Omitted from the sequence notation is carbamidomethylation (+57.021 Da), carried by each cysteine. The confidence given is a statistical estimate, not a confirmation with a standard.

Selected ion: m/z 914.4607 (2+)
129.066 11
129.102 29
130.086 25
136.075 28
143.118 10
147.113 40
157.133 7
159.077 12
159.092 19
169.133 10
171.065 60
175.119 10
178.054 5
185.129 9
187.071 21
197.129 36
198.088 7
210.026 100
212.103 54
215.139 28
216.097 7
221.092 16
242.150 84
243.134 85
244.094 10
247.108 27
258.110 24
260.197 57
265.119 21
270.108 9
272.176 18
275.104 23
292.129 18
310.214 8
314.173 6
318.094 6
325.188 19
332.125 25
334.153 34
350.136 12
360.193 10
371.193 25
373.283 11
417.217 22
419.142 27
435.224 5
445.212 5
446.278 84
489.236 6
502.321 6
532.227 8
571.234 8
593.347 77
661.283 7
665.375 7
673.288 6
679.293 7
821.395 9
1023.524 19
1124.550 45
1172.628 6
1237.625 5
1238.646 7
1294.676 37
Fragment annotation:
| m/z | ion |
|---|---|
| 147.113 | y1 |
| 260.197 | y2 |
| 446.278 | y3 |
| 593.347 | y4 |
| 1023.524 | y8 |
| 1124.550 | y9 |
| 1237.625 | y10 |
| 1294.676 | y11 |
| 129.066 | b2 |
| 242.150 | b3 |
| 371.193 | b4 |
| 129.102 | y1-H2O |
| 130.086 | y1-NH3 |
| 314.173 | internal-ALE |
| 318.094 | internal-SDD |
| 332.125 | internal-EYG-H2O |
| 350.136 | internal-EYG |
| 419.142 | internal-TSDD |
| 435.224 | internal-YGIT |
| 136.075 | Imm-Y |
| 159.092 | Imm-W |
Match: GALEYGITSDDIFWLK 99%
Modifications: none | Mass error: -1.2 ppm | Bond coverage: 11 of 15 | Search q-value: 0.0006 | Species: Mus musculus | Observed mass: 1826.907 Da

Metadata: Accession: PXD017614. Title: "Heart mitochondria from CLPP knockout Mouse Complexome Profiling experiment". This one is from Mus musculus. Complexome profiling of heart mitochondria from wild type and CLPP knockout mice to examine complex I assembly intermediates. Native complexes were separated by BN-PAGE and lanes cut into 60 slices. The sample: material: heart mitochondria; extract: digitonin, BN-PAGE gel slices. Proteins were digested with trypsin. Acquired on Q Exactive. The peak lists were processed by MaxQuant, which moves fragments of known charge to their 1+ m/z.